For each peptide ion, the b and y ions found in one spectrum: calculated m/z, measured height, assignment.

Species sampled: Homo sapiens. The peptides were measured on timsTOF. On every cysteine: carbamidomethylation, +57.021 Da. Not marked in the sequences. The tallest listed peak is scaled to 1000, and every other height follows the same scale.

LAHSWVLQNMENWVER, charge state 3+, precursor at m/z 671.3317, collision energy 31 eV
304.1616 [830] y2;
403.2299 [470] y3;
409.2194 [620] b4;
482.2213 [1000] y7^2+;
589.3093 [570] y4;
694.3671 [590] b6;
703.3522 [990] y5;
802.3879 [830] y12^2+;
807.4512 [730] b7;
832.3948 [480] y6;
935.5098 [350] b8;
963.4353 [330] y7;
1077.4781 [710] y8

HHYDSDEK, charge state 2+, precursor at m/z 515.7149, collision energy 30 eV
438.1884 [754] b3;
593.2413 [402] y5;
755.2744 [582] b6;
756.3046 [1000] y6;
893.3635 [524] y7

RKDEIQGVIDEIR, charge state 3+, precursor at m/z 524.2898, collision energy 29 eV
288.2030 [454] y2;
400.2303 [631] b3;
417.2456 [382] y3;
529.2729 [467] b4;
532.2725 [842] y4;
642.3569 [1000] b5;
645.3566 [612] y5;
744.4250 [283] y6;
770.4155 [132] b6;
801.4465 [908] y7;
827.4370 [585] b7;
926.5054 [395] b8;
929.5051 [375] y8

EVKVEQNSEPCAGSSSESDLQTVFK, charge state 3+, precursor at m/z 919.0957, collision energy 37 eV
294.1812 [511] y2;
494.2973 [1000] y4;
570.7802 [427] b10^2+;
622.3559 [405] y5;
686.3141 [351] b12^2+;
713.3828 [420] b6;
728.3517 [550] y14^2+;
735.4399 [76] y6;
856.8934 [359] y16^2+;
914.4578 [679] b8;
921.4147 [557] y17^2+;
937.4989 [183] y8;
1043.5004 [687] b9;
1384.6591 [374] y13;
1428.6423 [183] b13